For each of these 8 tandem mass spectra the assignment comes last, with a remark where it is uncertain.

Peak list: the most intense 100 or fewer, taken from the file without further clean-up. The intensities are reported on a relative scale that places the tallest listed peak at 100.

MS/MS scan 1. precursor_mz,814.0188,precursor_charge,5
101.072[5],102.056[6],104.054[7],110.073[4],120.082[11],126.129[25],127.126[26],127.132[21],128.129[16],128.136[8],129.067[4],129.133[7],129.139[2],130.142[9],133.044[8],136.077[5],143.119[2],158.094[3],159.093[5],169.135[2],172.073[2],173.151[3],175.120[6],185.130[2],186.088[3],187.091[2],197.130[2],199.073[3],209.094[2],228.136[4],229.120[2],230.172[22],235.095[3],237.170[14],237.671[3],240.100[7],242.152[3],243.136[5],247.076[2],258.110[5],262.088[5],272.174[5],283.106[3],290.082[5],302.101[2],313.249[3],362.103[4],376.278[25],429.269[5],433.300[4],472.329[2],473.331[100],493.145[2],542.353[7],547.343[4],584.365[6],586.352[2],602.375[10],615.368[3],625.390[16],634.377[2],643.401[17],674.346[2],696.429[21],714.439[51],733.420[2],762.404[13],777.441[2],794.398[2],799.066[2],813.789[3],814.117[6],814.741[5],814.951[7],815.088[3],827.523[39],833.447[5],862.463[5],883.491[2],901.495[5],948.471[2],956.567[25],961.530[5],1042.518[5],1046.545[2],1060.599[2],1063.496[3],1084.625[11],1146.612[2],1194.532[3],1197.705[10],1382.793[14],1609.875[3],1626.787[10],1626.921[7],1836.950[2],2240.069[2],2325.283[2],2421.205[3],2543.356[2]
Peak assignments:
  101.072 immonium Q
  102.056 immonium E
  104.054 immonium M
  120.082 immonium F
  126.129 reporter
  127.126 reporter
  127.132 reporter
  128.129 reporter
  128.136 reporter
  129.067 internal GA
  129.133 reporter
  129.139 reporter
  130.142 reporter
  133.044 immonium C(cam)
  158.094 internal NA-CO
  172.073 internal NG
  185.130 internal AL
  186.088 internal NA
  228.136 internal LN
  229.120 internal EV
  230.172 intact tag
  237.170 y(2)^2+
  237.671 y(2)^2+ isotope
  240.100 internal EQ-H2O
  242.152 internal QL
  243.136 internal IE
  247.076 internal MD
  258.110 internal EQ
  262.088 internal C[Carbamidomethyl]E-CO
  290.082 internal C[Carbamidomethyl]E
  302.101 internal DDA
  362.103 internal MDD
  376.278 y(1)
  429.269 b(3)
  473.331 y(2)
  493.145 internal MMDD
  542.353 b(4)
  584.365 y(3)-H2O
  586.352 internal GGNK[TMT6plex]
  602.375 y(3)
  625.390 b(5)-H2O
  634.377 internal K[TMT6plex]FE
  643.401 b(5)
  696.429 b(6)-H2O
  714.439 b(6)
  762.404 y(4)
  827.523 b(7)
  833.447 y(5)
  948.471 y(6)
  956.567 b(8)
  1063.496 y(7)
  1084.625 b(9)
  1194.532 y(8)
  1197.705 b(10)
  1382.793 b(12)
  2543.356 b(22)
Match: [TMT6plex]-AGALTAIEQLNANGGAGGNK[TMT6plex]FEVVMMDDAC[Carbamidomethyl]EPK[TMT6plex]
How sure: 99%
Mods: a TMT 6/10/11-plex tag on the N-terminus, a TMT 6/10/11-plex tag on K20, carbamidomethylation on C30 and a TMT 6/10/11-plex tag on K33 | Calculated monoisotopic mass: 4065.0578 Da | Bond coverage: 18 of 32 | Protein match: ABC-type transporter, periplasmic component: HAAT family (livK1, Q0K8G3) | Organism: Cupriavidus necator | Precursor neutral mass: 4065.058 Da

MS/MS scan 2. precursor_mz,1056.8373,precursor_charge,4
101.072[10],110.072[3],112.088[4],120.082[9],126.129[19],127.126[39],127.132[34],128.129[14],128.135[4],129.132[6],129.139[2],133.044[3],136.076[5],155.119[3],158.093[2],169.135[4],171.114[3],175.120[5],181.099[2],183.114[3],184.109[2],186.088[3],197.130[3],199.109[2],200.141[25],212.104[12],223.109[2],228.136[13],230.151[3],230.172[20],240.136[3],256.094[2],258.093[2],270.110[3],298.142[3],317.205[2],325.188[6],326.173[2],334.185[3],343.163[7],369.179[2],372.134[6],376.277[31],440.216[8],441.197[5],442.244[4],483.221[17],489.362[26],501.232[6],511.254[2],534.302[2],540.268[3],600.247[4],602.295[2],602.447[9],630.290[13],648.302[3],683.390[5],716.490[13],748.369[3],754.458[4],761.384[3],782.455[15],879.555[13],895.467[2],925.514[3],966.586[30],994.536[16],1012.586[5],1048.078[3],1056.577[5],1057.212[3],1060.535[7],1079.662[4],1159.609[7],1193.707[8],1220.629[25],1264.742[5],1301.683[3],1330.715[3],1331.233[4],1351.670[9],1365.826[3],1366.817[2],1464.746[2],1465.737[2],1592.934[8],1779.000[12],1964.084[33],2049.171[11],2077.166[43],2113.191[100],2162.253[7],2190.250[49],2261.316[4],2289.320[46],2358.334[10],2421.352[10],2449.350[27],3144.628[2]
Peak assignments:
  101.072 immonium Q
  112.088 immonium R-NH3
  126.129 reporter
  127.126 reporter
  127.132 reporter
  128.129 reporter
  128.135 reporter
  129.132 reporter
  129.139 reporter
  133.044 immonium C(cam)
  136.076 immonium Y
  230.172 intact tag
  376.277 y(1)
  489.362 y(2)
  602.447 y(3)
  716.490 y(4)
  782.455 y(12)^2+
  879.555 y(5)
  925.514 b(23)^3+
  966.586 y(6)
  1079.662 y(7)
  1193.707 y(8)
  1264.742 y(9)
  1331.233 b(22)^2+
Match: [TMT6plex]-LRDQLVPDGSLK[Acetyl]GEANLLVC[Carbamidomethyl]PNIDAANISYNLLK[TMT6plex]
How sure: 90%
Mods: a TMT 6/10/11-plex tag on the N-terminus, acetylation on K12, carbamidomethylation on C20 and a TMT 6/10/11-plex tag on K34 | Calculated monoisotopic mass: 4223.3030 Da | Bond coverage: 11 of 33 | Protein match: NADP-dependent malic enzyme (BJN34_16805, A0A1U9UTG6) | Organism: Cupriavidus necator | Precursor neutral mass: 4223.320 Da

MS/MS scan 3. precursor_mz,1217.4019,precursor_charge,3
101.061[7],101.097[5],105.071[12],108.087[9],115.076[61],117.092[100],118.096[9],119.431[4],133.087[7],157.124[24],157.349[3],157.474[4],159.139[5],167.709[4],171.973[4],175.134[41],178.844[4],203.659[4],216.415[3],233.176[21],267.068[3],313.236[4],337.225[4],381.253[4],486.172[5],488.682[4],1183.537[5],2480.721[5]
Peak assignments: no ion series assigned
Match: no peptide assigned
Precursor neutral mass: 3649.184 Da

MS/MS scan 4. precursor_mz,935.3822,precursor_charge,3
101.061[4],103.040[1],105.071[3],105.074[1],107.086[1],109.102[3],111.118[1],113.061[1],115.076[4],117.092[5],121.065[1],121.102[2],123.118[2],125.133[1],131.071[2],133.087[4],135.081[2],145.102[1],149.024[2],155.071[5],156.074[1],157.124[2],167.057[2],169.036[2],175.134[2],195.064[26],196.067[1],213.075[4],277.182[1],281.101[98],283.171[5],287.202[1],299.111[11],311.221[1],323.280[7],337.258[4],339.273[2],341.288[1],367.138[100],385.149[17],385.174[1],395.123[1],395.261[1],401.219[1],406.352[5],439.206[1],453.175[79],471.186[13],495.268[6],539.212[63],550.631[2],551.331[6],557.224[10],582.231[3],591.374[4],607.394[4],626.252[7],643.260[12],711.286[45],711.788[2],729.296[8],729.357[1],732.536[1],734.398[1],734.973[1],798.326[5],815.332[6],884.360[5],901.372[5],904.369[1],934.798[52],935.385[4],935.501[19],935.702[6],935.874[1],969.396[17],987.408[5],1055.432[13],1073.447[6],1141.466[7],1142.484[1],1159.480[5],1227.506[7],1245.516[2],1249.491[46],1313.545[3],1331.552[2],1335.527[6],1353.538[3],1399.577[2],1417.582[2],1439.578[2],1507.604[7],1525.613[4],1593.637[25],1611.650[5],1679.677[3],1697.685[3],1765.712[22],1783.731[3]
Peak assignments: no ion series assigned
Match: unknown
Precursor neutral mass: 2803.125 Da

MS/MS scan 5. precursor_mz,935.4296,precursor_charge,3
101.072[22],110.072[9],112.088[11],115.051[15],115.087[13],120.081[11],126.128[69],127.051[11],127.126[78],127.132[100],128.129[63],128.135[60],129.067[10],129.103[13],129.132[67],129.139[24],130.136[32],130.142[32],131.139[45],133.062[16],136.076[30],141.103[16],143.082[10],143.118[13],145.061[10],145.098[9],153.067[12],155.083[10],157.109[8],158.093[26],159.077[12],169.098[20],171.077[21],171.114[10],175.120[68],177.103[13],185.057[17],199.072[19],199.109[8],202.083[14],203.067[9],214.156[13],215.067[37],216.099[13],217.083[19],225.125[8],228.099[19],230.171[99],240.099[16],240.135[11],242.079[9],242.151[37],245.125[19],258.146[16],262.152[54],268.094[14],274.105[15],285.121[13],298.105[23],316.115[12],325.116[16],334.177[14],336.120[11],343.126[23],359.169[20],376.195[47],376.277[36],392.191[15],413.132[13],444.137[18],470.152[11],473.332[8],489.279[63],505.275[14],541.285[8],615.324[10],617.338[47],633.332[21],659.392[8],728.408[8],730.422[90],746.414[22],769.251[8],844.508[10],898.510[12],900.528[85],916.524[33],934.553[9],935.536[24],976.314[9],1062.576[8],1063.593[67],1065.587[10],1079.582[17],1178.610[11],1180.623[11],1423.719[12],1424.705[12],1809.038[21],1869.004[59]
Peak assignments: no ion series assigned
Match: none found
Precursor neutral mass: 2803.267 Da

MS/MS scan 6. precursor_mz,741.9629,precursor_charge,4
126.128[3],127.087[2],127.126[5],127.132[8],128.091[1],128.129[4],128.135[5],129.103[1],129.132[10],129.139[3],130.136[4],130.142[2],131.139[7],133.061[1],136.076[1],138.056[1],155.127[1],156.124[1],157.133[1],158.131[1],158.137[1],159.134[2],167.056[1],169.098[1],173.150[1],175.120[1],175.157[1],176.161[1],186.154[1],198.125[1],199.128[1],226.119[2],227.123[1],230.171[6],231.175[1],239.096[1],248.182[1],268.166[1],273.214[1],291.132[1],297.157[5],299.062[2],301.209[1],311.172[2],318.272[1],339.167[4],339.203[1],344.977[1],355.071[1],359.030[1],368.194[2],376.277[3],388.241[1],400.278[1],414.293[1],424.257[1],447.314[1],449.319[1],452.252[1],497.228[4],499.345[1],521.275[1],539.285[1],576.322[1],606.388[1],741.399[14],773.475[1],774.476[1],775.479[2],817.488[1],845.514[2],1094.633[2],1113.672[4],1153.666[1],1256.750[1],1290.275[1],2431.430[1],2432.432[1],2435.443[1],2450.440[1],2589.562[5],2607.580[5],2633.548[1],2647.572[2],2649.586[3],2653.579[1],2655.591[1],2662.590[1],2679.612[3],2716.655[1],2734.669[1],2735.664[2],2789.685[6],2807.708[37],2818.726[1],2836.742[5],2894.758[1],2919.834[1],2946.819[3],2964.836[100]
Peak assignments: no ion series assigned
Match: none found
Precursor neutral mass: 2963.822 Da

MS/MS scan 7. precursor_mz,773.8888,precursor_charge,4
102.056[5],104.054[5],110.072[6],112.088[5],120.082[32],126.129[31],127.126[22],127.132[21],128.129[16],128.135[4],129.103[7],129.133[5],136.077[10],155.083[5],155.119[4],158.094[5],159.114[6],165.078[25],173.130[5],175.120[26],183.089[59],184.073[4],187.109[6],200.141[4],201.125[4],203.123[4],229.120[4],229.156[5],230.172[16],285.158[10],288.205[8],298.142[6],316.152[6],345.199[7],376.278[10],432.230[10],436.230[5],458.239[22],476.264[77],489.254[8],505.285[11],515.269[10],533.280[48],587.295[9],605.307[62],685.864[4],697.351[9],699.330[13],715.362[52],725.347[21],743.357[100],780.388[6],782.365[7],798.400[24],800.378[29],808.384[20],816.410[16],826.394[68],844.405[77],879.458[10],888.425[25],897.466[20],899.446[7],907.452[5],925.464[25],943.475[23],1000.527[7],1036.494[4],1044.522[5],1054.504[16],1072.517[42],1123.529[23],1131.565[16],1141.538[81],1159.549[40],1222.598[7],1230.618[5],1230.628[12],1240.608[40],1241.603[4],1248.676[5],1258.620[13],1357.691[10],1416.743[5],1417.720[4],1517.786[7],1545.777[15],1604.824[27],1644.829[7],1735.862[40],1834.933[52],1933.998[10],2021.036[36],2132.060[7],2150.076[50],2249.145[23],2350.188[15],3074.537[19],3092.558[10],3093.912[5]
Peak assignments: no ion series assigned
Match: unidentified
Precursor neutral mass: 3091.526 Da

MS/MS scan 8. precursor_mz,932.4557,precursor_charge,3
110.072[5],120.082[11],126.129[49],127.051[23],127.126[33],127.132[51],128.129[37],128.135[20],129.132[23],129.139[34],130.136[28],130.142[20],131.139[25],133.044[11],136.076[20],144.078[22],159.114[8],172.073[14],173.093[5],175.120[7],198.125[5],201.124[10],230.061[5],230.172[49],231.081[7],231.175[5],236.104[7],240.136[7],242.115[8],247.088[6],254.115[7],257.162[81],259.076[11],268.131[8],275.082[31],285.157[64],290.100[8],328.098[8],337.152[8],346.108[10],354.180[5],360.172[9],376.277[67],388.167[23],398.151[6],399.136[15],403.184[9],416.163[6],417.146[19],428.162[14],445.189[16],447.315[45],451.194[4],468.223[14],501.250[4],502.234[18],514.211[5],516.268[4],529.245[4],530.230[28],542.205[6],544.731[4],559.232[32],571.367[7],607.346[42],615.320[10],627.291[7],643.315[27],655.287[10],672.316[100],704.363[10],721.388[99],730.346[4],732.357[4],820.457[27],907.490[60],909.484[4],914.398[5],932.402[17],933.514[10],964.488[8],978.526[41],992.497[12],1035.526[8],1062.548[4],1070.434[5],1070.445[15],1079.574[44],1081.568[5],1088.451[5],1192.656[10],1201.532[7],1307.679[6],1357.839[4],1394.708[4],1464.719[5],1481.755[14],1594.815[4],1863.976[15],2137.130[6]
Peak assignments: no ion series assigned
Match: none found
Precursor neutral mass: 2794.345 Da

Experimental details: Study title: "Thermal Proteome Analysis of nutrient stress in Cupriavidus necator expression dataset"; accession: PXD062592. This sample is of Cupriavidus necator H16 origin. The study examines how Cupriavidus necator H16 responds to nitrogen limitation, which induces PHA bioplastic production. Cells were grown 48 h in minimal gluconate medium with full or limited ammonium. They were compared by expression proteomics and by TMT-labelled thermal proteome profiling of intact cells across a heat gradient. Proteolytic enzyme: trypsin. The data come from Q Exactive. Where isotope peaks gave a fragment's charge, it was converted to its singly charged m/z.